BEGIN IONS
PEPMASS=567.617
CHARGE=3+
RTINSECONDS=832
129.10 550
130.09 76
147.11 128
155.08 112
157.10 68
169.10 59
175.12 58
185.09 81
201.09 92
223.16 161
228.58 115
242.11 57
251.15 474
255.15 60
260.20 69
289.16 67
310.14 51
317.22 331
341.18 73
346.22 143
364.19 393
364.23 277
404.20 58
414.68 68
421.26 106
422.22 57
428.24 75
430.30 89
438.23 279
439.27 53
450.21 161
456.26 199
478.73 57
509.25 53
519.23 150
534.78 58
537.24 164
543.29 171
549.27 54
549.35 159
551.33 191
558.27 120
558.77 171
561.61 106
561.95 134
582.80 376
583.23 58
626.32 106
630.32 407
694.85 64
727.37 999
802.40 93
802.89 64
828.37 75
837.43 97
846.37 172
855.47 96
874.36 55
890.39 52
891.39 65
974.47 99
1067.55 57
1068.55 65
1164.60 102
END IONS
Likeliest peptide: PGSAHSPPDKPSSPSPR
Confidence in the match: secure, 99%
Modified residues: none
Chemical formula: C72H113N23O25
Backbone bonds with an ion: 13 of 16
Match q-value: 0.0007
Taxon: Homo sapiens
Precursor neutral mass: 1699.829 Da
Stretches of unproven order: P8-D9, P14-P16
Fragment ions: b2 at 155.08, internal SP-CO at 157.10, y1 at 175.12, internal SP at 185.09, b3 at 242.11, y2-NH3 at 255.15, internal PPD at 310.14, internal PDK at 341.18, y7²⁺ at 364.19, b9-H2O²⁺ at 414.68, a5 at 422.22, y8²⁺ at 428.24, internal PPDK at 438.23, b5 at 450.21, y4 at 456.26, b10-H2O²⁺ at 478.73, a6 at 509.25, b6-H2O at 519.23, b6 at 537.24, y5 at 543.29, precursor-H2O³⁺ at 561.61, precursor-NH3³⁺ at 561.95, y11²⁺ at 582.80, y12²⁺ at 626.32, y6 at 630.32, y13²⁺ at 694.85, y7 at 727.37, y16²⁺ at 802.40, b9-H2O at 828.37, b9 at 846.37, y8 at 855.47, b10 at 974.47, y10 at 1067.55, y10 M+1 at 1068.55, y11 at 1164.60

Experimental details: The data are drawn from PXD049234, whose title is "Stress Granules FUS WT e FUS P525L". Species sampled: Homo sapiens. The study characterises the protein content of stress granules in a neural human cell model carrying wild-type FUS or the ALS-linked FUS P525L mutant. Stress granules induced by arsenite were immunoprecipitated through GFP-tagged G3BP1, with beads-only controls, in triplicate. Sample conditions: material: stress granule immunoprecipitate; genotype: FUS P525L; treatment: anti-GFP pull-down (GFP-G3BP1); stress: sodium arsenite 0.5 mM. Digestion enzyme: trypsin. Fragmentation was carried out by HCD, with Orbitrap Exploris 480 as the instrument.